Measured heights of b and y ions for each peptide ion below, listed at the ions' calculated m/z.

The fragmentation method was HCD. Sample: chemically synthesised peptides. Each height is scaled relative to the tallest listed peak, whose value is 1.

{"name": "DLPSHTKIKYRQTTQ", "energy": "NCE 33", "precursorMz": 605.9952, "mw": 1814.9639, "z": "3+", "peakList": {"794.434": [1.00, "y13 2+"], "147.076": [0.38, "y1"], "745.907": [0.28, "y12 2+"], "702.391": [0.20, "y11 2+"], "229.118": [0.16, "b2"], "796.395": [0.14, "y6"], "633.862": [0.11, "y10 2+"], "924.490": [0.10, "y7"], "1037.574": [0.07, "y8"], "633.331": [0.06, "y5"], "248.124": [0.06, "y2"], "462.749": [0.04, "y7 2+"], "1165.669": [0.03, "y9"], "835.455": [0.03, "b14 2+"], "1266.716": [0.03, "y10"], "583.338": [0.03, "y9 2+"], "779.405": [0.02, "b7"], "477.230": [0.02, "y4"], "784.931": [0.01, "b13 2+"], "734.407": [0.01, "b12 2+"]}}

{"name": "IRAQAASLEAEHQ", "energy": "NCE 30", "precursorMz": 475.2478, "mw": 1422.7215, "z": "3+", "peakList": {"613.258": [1.00, "y5"], "540.325": [0.90, "b5"], "698.394": [0.78, "b7"], "284.135": [0.71, "y2"], "484.215": [0.70, "y4"], "611.362": [0.58, "b6"], "813.374": [0.37, "y7"], "469.288": [0.31, "b4"], "726.342": [0.23, "y6"], "413.178": [0.21, "y3"], "811.478": [0.18, "b8"], "235.148": [0.17, "b4 2+"], "349.701": [0.15, "b7 2+"], "270.666": [0.15, "b5 2+"], "147.076": [0.12, "y1"], "306.185": [0.08, "b6 2+"], "363.674": [0.07, "y6 2+"], "270.192": [0.04, "b2"], "884.411": [0.03, "y8"], "242.611": [0.03, "y4 2+"], "341.230": [0.02, "b3"], "940.521": [0.02, "b9"], "407.190": [0.01, "y7 2+"], "470.764": [0.01, "b9 2+"], "406.243": [0.01, "b8 2+"], "307.132": [0.01, "y5 2+"], "1140.601": [0.01, "b11"]}}

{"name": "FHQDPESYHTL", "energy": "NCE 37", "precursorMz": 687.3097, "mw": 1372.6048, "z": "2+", "peakList": {"285.135": [1.00, "b2"], "846.399": [0.21, "y7"], "370.208": [0.16, "y3"], "413.193": [0.16, "b3"], "528.220": [0.15, "b4"], "1004.411": [0.11, "b8"], "620.304": [0.05, "y5"]}}

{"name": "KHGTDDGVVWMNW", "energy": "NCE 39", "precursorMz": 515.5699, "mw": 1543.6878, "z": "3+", "peakList": {"205.097": [1.00, "y1"], "909.442": [0.68, "b9"], "810.374": [0.66, "b8"], "711.306": [0.37, "b7"], "319.140": [0.19, "y2"], "266.161": [0.19, "b2"], "654.284": [0.19, "b6"], "891.418": [0.17, "y7"], "539.257": [0.16, "b5"], "405.691": [0.14, "b8 2+"], "636.260": [0.11, "y4"], "1095.522": [0.08, "b10"], "455.225": [0.07, "b9 2+"], "327.646": [0.06, "b6 2+"], "424.230": [0.05, "b4"], "356.156": [0.05, "b7 2+"], "323.183": [0.05, "b3"], "548.265": [0.05, "b10 2+"], "270.132": [0.05, "b5 2+"]}}

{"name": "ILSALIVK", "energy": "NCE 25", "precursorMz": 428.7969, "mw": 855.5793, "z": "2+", "peakList": {"630.419": [1.00, "y6"], "743.503": [0.23, "y7"], "227.175": [0.22, "b2"], "385.245": [0.09, "b4"], "246.181": [0.06, "y2"], "543.386": [0.04, "y5"], "147.113": [0.04, "y1"], "359.265": [0.03, "y3"], "472.349": [0.02, "y4"], "498.329": [0.02, "b5"], "372.255": [0.01, "y7 2+"], "314.207": [0.01, "b3"], "611.413": [0.01, "b6"], "315.713": [0.01, "y6 2+"]}}

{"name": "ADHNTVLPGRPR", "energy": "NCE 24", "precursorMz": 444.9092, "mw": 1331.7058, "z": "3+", "peakList": {"505.299": [1.00, "y9 2+"], "448.277": [0.41, "y8 2+"], "573.828": [0.23, "y10 2+"], "582.347": [0.21, "y5"], "324.130": [0.19, "b3"], "291.677": [0.19, "y5 2+"], "638.289": [0.10, "b6"], "397.753": [0.09, "y7 2+"], "438.173": [0.08, "b4"], "348.219": [0.07, "y6 2+"], "631.342": [0.05, "y11 2+"], "539.221": [0.05, "b5"], "187.071": [0.04, "b2"], "751.373": [0.03, "b7"], "695.431": [0.03, "y6"], "272.172": [0.02, "y2"], "175.119": [0.01, "y1"], "485.294": [0.01, "y4"], "319.648": [0.01, "b6 2+"], "531.278": [0.01, "b10 2+"], "579.804": [0.01, "b11 2+"], "376.190": [0.01, "b7 2+"], "794.500": [0.01, "y7"]}}

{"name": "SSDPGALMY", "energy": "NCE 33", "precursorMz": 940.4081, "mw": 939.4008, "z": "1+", "peakList": {"628.294": [1.00, "b7"], "515.210": [0.80, "b6"], "651.317": [0.51, "y6"], "759.334": [0.31, "b8"], "313.122": [0.11, "y2"], "290.098": [0.10, "b3"], "444.173": [0.10, "b5"], "387.151": [0.02, "b4"], "182.081": [0.02, "y1"], "766.344": [0.01, "y7"], "175.071": [0.01, "b2"]}}

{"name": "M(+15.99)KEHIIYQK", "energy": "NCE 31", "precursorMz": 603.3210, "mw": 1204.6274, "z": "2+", "peakList": {"147.113": [1.00, "y1"], "438.235": [0.69, "y3"], "551.319": [0.57, "y4"], "768.407": [0.36, "b6"], "930.504": [0.36, "y7"], "655.323": [0.32, "b5"], "801.462": [0.31, "y6"], "542.239": [0.28, "b4"], "275.171": [0.20, "y2"]}}

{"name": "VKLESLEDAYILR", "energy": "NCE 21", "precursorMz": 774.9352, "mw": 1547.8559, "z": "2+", "peakList": {"1321.700": [1.00, "y11"], "228.171": [0.67, "b2"], "1079.573": [0.58, "y9"], "1208.616": [0.52, "y10"], "879.457": [0.43, "y7"], "725.401": [0.37, "y12 2+"], "635.388": [0.32, "y5"], "914.483": [0.29, "b8"], "470.297": [0.26, "b4"], "670.413": [0.25, "b6"], "992.541": [0.24, "y8"], "799.456": [0.20, "b7"], "750.414": [0.20, "y6"], "341.255": [0.20, "b3"], "564.350": [0.14, "y4"], "175.119": [0.13, "y1"], "401.287": [0.12, "y3"], "1261.667": [0.11, "b11"], "288.203": [0.11, "y2"], "1148.583": [0.09, "b10"], "557.329": [0.09, "b5"], "985.520": [0.08, "b9"]}}

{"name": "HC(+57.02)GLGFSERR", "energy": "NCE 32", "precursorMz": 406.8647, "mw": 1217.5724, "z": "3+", "peakList": {"541.264": [1.00, "y9 2+"], "461.249": [0.47, "y8 2+"], "175.119": [0.30, "y1"], "298.097": [0.15, "b2"], "166.114": [0.13, "y2 2+"], "331.220": [0.10, "y2"], "525.224": [0.09, "b5"], "376.196": [0.07, "y6 2+"], "432.738": [0.06, "y7 2+"], "355.118": [0.05, "b3"], "751.385": [0.04, "y6"], "547.295": [0.03, "y4"], "347.685": [0.02, "y5 2+"], "274.151": [0.02, "y4 2+"], "468.202": [0.02, "b4"], "672.292": [0.02, "b6"], "694.363": [0.01, "y5"], "230.635": [0.01, "y3 2+"], "460.263": [0.01, "y3"], "522.738": [0.01, "b9 2+"], "888.367": [0.01, "b8"], "864.469": [0.01, "y7"], "921.490": [0.01, "y8"]}}

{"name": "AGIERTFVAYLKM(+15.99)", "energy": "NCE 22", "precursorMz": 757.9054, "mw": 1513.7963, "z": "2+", "peakList": {"1221.663": [1.00, "b11"], "294.148": [0.52, "y2"], "1108.579": [0.51, "b10"], "945.515": [0.40, "b9"], "166.053": [0.34, "y1"], "407.232": [0.29, "y3"], "554.793": [0.23, "b10 2+"], "874.478": [0.22, "b8"], "675.382": [0.21, "b12 2+"], "641.333": [0.19, "y5"], "1349.758": [0.17, "b12"], "611.335": [0.13, "b11 2+"], "570.296": [0.13, "y4"], "572.813": [0.07, "y9 2+"], "473.261": [0.07, "b9 2+"]}}

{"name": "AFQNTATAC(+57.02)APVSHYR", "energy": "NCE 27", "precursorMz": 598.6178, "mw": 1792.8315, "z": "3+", "peakList": {"758.394": [1.00, "y6"], "724.341": [0.98, "y13 2+"], "788.370": [0.68, "y14 2+"], "616.796": [0.60, "y11 2+"], "581.277": [0.56, "y10 2+"], "667.320": [0.45, "y12 2+"], "219.113": [0.43, "b2"], "379.701": [0.38, "y6 2+"], "562.262": [0.30, "b5"], "562.273": [0.30, "y4"], "989.462": [0.28, "y8"], "829.432": [0.27, "y7"], "530.753": [0.27, "y9 2+"], "347.171": [0.19, "b3"], "1060.499": [0.18, "y9"], "495.235": [0.18, "y8 2+"], "1161.547": [0.16, "y10"], "415.219": [0.11, "y7 2+"], "338.182": [0.08, "y2"], "461.214": [0.07, "b4"], "661.342": [0.07, "y5"], "1232.573": [0.06, "b12"], "1232.584": [0.06, "y11"], "175.119": [0.05, "y1"], "633.299": [0.03, "b6"], "734.347": [0.03, "b7"], "861.904": [0.02, "y15 2+"], "281.640": [0.02, "y4 2+"], "1333.632": [0.02, "y12"], "965.415": [0.02, "b9"]}}